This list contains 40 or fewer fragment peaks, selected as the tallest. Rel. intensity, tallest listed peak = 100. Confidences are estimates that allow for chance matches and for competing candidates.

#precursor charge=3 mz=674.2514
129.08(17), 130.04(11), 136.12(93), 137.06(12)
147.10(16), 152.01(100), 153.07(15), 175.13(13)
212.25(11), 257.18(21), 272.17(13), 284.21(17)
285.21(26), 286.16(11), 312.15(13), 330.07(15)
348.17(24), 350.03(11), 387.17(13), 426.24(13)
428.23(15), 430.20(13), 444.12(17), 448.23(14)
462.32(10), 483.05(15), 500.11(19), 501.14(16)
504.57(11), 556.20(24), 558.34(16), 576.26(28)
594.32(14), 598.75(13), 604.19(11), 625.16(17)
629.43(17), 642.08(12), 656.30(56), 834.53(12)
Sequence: HFYSSSES[Phospho]EEEEESHK 30% or HFYS[Phospho]SSESEEEEESHK 25% or HFYSSS[Phospho]ESEEEEESHK 20% or HFYSS[Phospho]SESEEEEESHK 20%
From protein: SH3-containing GRB2-like protein 3-interacting protein 1 (Sgip1, Q8VD37)
Location: 100-115
Measured neutral mass: 2019.732 Da
Assignments, taking the likeliest candidate:
129.08(17) unknown, 130.04(11) unknown, 136.12(93) imm. Y, 137.06(12) unknown
147.10(16) y1, 152.01(100) unknown, 153.07(15) unknown, 175.13(13) unknown
212.25(11) unknown, 257.18(21) a2, 272.17(13) unknown, 284.21(17) y2
285.21(26) b2, 286.16(11) unknown, 312.15(13) unknown, 330.07(15) unknown
348.17(24) unknown, 350.03(11) unknown, 387.17(13) unknown, 426.24(13) unknown
428.23(15) unknown, 430.20(13) b3-H2O, 444.12(17) unknown, 448.23(14) b3
462.32(10) unknown, 483.05(15) unknown, 500.11(19) unknown, 501.14(16) unknown
504.57(11) unknown, 556.20(24) unknown, 558.34(16) unknown, 576.26(28) unknown
594.32(14) a5, 598.75(13) unknown, 604.19(11) unknown, 625.16(17) unknown
629.43(17) y5, 642.08(12) unknown, 656.30(56) y10^2+, 834.53(12) unknown

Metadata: Biological source: Mus musculus. The instrument in this experiment was Orbitrap Fusion Lumos. MS2 resolution: low (0.5 m/z tolerance).